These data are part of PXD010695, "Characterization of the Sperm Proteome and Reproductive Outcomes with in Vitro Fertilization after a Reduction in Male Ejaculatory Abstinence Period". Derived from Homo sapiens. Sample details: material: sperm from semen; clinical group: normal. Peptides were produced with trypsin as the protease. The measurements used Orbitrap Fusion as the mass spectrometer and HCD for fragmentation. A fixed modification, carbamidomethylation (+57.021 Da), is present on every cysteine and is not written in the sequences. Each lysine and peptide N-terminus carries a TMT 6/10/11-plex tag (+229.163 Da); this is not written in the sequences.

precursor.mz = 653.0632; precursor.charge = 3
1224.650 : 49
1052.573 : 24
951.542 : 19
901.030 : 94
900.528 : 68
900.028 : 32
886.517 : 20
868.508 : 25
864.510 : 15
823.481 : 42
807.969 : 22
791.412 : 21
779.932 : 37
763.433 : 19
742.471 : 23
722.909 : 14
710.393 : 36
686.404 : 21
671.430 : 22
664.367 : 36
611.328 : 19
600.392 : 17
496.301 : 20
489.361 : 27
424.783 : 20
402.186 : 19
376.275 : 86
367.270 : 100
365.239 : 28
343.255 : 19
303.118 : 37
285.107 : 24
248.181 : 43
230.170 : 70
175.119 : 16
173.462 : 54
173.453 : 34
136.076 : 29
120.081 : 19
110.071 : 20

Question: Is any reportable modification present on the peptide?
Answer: Yes. On the peptide: deamidation on N10.

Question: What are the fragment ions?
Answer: y(1) +K at 376.275 | y(2)++ +K at 367.270 | y(3)++ +N[+0.9840] at 424.783 | y(11)++ at 807.969 | b(1) +L at 343.255 | b(4) +GSI at 600.392 | b(5) +A at 671.430 | b(6) +A at 742.471 | b(10) at 1224.650 | Imm-F at 120.081 | Imm-Y at 136.076 | whole tag at 230.170

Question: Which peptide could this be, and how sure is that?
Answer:
1. LGSIAAYGFN[+0.9840]KK	firm

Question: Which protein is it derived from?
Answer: Cytosolic 5'-nucleotidase 1B (NT5C1B, Q96P26), residues 596 to 607.

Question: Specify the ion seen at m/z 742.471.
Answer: At m/z 742.471: b(6), corresponding to the first 6 residues (LGSIAA), charge 1+.